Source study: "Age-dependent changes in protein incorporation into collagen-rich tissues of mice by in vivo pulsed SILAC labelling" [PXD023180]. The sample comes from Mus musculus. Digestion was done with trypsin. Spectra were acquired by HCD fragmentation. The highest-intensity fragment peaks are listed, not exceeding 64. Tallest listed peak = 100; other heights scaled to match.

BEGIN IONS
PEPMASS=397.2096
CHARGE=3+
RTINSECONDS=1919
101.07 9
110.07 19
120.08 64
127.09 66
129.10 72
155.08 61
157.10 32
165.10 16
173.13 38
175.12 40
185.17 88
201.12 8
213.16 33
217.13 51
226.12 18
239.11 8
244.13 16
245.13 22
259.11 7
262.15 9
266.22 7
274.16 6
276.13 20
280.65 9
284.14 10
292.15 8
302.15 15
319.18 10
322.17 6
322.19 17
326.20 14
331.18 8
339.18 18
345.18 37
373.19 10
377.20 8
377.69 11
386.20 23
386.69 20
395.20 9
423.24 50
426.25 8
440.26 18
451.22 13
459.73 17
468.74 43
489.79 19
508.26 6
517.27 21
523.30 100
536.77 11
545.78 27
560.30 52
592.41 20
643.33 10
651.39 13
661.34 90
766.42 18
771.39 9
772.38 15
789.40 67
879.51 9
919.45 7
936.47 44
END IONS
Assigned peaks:
ion	m/z
y1	175.12
y2	322.19
y3	423.24
y4	560.30
y4²⁺	280.65
y5	661.34
y5²⁺	331.18
y6	789.40
y6²⁺	395.20
y7	936.47
y7²⁺	468.74
y8²⁺	517.27
y8³⁺	345.18
y9²⁺	545.78
b2	157.10
y5-H2O	643.33
y5-H2O²⁺	322.17
y6-H2O	771.39
y6-NH3	772.38
y6-H2O²⁺	386.20
y6-NH3²⁺	386.69
y7-NH3	919.45
y7-H2O²⁺	459.73
y9-H2O²⁺	536.77
a2	129.10
GP-CO internal	127.09
GP internal	155.08
PF-CO internal	217.13
TH internal	239.11
PF internal	245.13
FQ internal	276.13
GPF internal	302.15
PFQ internal	373.19
imm(Q)	101.07
imm(H)	110.07
imm(F)	120.08
Plausible peptides:
1. VGPFQTHTFR (prob. 99%)
Modified residues: none; Calculated monoisotopic mass: 1188.6040 Da; Intensity explained: 66%; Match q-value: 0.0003; From protein: Proteoglycan 4 (Prg4, Q9JM99); Organism: Mus musculus; Neutral mass: 1188.607 Da; Termini: one end was not made by the enzyme